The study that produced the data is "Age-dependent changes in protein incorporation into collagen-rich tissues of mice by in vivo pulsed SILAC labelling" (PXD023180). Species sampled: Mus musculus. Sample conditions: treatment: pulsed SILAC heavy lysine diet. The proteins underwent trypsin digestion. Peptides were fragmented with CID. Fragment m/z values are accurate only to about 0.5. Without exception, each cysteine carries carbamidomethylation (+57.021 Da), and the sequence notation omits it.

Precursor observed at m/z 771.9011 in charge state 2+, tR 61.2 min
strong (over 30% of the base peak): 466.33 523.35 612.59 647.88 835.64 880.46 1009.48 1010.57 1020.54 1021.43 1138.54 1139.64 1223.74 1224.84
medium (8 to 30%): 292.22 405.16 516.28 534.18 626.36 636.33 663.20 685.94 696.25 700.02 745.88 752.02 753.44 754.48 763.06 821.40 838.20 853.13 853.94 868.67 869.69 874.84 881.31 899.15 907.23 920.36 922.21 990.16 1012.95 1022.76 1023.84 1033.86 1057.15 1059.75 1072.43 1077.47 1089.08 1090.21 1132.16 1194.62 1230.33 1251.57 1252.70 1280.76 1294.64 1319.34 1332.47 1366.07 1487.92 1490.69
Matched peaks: y4 (466.33), y5 +G (523.35), y6 +L (636.33), y8 +DE (880.46), y9 +E (1009.48), y10 +E (1138.54), y11 +I (1251.57), y11(2+) (626.36), y12(2+) +F (700.02), b3 +SGF (292.22), b4 +I (405.16), b5 +E (534.18), b6 +E (663.20), b8 +DE (907.23), b9 +L (1020.54), b10 +G (1077.47), b5-H2O (516.28), p-H2O(2+) (763.06), y8 13C (881.31), b9 13C (1021.43), y10 13C (1139.64), y11 13C (1252.70)
Suggested sequence: SGFIEEDELGSILK(+6)
Match probability: 0.99
Competing matches: none found
Mods: a heavy SILAC label on K14; Elemental formula: C62[13C]6H109N15O25; Monoisotopic mass: 1541.7920 Da; Backbone bonds with an ion: 8 of 13; Source protein: Parvalbumin alpha (Pvalb, P32848); Location: 56-69; Taxon: Mus musculus; Precursor neutral mass: 1541.788 Da